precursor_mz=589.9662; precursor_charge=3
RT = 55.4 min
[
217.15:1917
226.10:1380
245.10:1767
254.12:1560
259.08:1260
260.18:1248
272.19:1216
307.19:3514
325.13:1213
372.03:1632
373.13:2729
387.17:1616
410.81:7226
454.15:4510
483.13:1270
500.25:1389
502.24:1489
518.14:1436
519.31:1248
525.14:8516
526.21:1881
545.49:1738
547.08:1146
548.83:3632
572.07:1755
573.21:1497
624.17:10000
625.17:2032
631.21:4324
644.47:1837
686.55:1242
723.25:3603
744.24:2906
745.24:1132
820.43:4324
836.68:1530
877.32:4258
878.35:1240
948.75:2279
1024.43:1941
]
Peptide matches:
- LMQEEIFGPVVAFC(cam)K [firm, 99%]
Modifications: carbamidomethylation on C14
Molecular formula: C81H126N18O22S2
Precursor error: +1.8 ppm
Share of listed intensity explained: 68%
Bond coverage: 12 of 14
Organism: Bacillus subtilis
Neutral mass: 1766.877 Da
Stretches of unproven order: L1-M2, C14-K15
Peak identities:
[
217.15:1917 <a2>
226.10:1380 <none>
245.10:1767 <b2>
254.12:1560 <none>
259.08:1260 <none>
260.18:1248 <none>
272.19:1216 <none>
307.19:3514 <y2>
325.13:1213 <none>
372.03:1632 <none>
373.13:2729 <b3>
387.17:1616 <none>
410.81:7226 <y7²⁺>
454.15:4510 <y3>
483.13:1270 <none>
500.25:1389 <none>
502.24:1489 <b4>
518.14:1436 <none>
519.31:1248 <none>
525.14:8516 <y4>
526.21:1881 <y4 iso1>
545.49:1738 <none>
547.08:1146 <none>
548.83:3632 <none>
572.07:1755 <none>
573.21:1497 <none>
624.17:10000 <y5>
625.17:2032 <y5 iso1>
631.21:4324 <b5>
644.47:1837 <none>
686.55:1242 <none>
723.25:3603 <y6>
744.24:2906 <b6>
745.24:1132 <b6 iso1>
820.43:4324 <y7>
836.68:1530 <none>
877.32:4258 <y8>
878.35:1240 <y8 iso1>
948.75:2279 <none>
1024.43:1941 <y9>
]

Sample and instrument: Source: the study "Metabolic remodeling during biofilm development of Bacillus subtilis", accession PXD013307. The sample under study is from Bacillus subtilis subsp. subtilis NCIB 3610 = ATCC 6051 = DSM 10. Sample details: strain: NCIB 3610; material: pellicle biofilm cells; time: 28 h. The proteins had been digested by trypsin. Fragmentation | HCD. MS2 resolution: low (0.5 m/z tolerance).